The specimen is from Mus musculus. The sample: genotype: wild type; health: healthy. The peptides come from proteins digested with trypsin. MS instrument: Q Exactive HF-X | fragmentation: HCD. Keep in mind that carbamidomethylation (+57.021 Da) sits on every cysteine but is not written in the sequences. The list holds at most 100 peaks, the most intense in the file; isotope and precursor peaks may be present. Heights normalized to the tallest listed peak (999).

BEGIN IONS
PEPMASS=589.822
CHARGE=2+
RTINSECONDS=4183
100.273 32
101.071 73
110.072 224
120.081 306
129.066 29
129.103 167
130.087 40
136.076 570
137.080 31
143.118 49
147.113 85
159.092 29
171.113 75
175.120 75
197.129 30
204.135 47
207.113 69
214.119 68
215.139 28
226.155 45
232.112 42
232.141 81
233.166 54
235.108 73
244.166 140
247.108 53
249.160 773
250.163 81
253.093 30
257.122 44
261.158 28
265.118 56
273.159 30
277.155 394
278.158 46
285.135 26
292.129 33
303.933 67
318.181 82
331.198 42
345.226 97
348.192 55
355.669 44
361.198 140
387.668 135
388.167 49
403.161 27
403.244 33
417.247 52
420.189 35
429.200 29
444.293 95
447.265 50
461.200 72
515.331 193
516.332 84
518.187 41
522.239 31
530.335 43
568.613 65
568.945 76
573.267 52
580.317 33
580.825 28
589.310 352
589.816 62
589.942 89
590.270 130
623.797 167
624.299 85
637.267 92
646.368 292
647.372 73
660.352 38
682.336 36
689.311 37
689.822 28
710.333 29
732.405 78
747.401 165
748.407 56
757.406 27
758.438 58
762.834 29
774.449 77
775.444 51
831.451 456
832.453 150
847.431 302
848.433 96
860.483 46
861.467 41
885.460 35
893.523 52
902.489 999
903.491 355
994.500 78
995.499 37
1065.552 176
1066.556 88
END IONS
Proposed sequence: IYAGQMAVLGR
Assignment confidence: near certain
Elemental formula: C52H87N15O14S
Calculated monoisotopic mass: 1177.6278 Da
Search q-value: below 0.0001
Protein match: NADPH-dependent 3-demethoxyubiquinone 3-hydroxylase, mitochondrial (Coq7, P97478)
Precursor neutral mass: 1177.629 Da
Residues the ladder does not order: G4-Q5
Marked peaks: Q immonium = 101.07 | int(AG) = 129.07 | Y immonium = 136.08 | Y immonium isotope = 137.08 | int(AV-CO) = 143.12 | int(AV) = 171.11 | y1 = 175.12 | int(YA-CO) = 207.11 | y2 = 232.14 | int(YA) = 235.11 | a2 = 249.16 | a2 isotope = 250.16 | int(AGQ) = 257.12 | b2 = 277.16 | b2 isotope = 278.16 | int(YAG) = 292.13 | y3 = 345.23 | b3 = 348.19 | int(AGQM) = 388.17 | int(YAGQ) = 420.19 | y4 = 444.29 | y5 = 515.33 | y6 = 646.37 | y6 isotope = 647.37 | y7-NH3 = 757.41 | y8 = 831.45 | y8 isotope = 832.45 | y9-NH3 = 885.46 | y9 = 902.49 | y9 isotope = 903.49 | y10 = 1065.55 | y10 isotope = 1066.56
Likely also present: RVFITDDFHDM[Oxidation]MPK (3+, m/z 589.95): y1 = 147.11 | y2 = 244.17 | b3 = 403.24 | b4 = 516.33 | y4 = 522.24 | y5 = 637.27 | b6 = 732.41 | b7 = 847.43 | b8 = 994.50